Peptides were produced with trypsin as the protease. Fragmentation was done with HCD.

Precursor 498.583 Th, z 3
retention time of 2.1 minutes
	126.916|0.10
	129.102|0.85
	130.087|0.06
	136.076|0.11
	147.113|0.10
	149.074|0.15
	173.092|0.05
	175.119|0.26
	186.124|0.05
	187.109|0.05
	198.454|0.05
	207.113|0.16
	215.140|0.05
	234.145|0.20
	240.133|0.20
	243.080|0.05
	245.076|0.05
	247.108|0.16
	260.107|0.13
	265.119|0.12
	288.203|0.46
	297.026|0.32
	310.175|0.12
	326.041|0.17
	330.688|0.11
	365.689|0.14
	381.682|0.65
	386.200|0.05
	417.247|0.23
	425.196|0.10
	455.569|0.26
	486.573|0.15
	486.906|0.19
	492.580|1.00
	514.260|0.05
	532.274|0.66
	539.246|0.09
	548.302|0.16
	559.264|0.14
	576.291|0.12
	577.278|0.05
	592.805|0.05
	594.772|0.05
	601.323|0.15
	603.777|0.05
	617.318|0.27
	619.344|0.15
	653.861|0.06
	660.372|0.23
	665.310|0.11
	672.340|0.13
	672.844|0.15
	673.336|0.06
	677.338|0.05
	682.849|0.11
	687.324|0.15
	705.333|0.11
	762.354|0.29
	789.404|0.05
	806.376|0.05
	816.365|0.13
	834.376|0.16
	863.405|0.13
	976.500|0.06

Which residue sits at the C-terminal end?
Arginine (R).

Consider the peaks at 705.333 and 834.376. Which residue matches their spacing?
Gap 129.043: glutamate (E), residue mass 129.043.

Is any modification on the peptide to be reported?
No modification to report.

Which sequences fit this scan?
EYRQQEKDEIR
Match confidence: very high

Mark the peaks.
175.119  y1+ +R
288.203  y2+ +I
417.247  y3+ +E
532.274  y4+ +D
660.372  y5+ +K
330.688  y5++
789.404  y6+ +E
601.323  y9++ +RQQ
682.849  y10++ +Y
455.569  y10+++
577.278  b4+
705.333  b5+ +Q
834.376  b6+ +E
539.246  b8++ +KD
603.777  b9++ +E
514.260  y4-H2O+
386.200  y6-H2O++
592.805  y9-NH3++
559.264  b4-H2O+
687.324  b5-H2O+
816.365  b6-H2O+
594.772  b9-H2O++
265.119  a2+
677.338  a5+
806.376  a6+
492.580  precursor-H2O+++
245.076  internal-DE
576.291  internal-YRQQ
136.076  immonium Y